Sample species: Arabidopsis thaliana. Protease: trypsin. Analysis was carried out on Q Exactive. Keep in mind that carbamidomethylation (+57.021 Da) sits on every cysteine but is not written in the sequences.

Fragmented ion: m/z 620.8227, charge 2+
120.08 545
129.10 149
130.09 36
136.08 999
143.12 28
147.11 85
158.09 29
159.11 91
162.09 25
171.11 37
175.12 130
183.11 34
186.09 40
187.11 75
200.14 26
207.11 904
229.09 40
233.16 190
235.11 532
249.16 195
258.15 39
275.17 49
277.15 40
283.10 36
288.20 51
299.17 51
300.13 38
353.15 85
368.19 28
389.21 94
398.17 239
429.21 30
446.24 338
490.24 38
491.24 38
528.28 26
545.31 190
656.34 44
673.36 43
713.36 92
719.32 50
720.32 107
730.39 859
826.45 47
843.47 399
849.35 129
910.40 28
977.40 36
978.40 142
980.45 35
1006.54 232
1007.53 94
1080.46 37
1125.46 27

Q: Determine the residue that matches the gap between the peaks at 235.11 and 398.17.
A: The residue matching the gap of 163.06 is tyrosine (Y), residue mass 163.06.

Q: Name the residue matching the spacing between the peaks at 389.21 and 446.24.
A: Difference 57.03, in line with glycine (G) (residue mass 57.02).

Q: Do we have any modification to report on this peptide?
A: The answer is no.

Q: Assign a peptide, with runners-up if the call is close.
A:
#1 SFYLGQVGNGAK, confident, 99%

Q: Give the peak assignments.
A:
| m/z | ion |
|---|---|
| 120.08 | immonium F |
| 129.10 | y1-H2O |
| 130.09 | y1-NH3 |
| 136.08 | immonium Y |
| 143.12 | internal LG-CO |
| 147.11 | y1 |
| 158.09 | internal GQ-CO |
| 171.11 | internal LG |
| 186.09 | internal GQ |
| 200.14 | y2-H2O |
| 207.11 | a2 |
| 229.09 | internal GNG |
| 235.11 | b2 |
| 249.16 | internal YL-CO |
| 258.15 | y3-NH3 |
| 275.17 | y3 |
| 277.15 | internal YL |
| 299.17 | internal LGQ |
| 300.13 | internal GNGA |
| 389.21 | y4 |
| 398.17 | b3 |
| 429.21 | y5-NH3 |
| 446.24 | y5 |
| 528.28 | y6-NH3 |
| 545.31 | y6 |
| 656.34 | y7-NH3 |
| 673.36 | y7 |
| 713.36 | y8-NH3 |
| 730.39 | y8 |
| 826.45 | y9-NH3 |
| 843.47 | y9 |
| 1006.54 | y10 |

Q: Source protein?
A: Glyoxylate/succinic semialdehyde reductase 1 (GLYR1, Q9LSV0), residues 157 to 168; it is shared, with other genes numbering 2.

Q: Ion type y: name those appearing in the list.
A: y1, y3, y4, y5, y6, y7, y8, y9 and y10.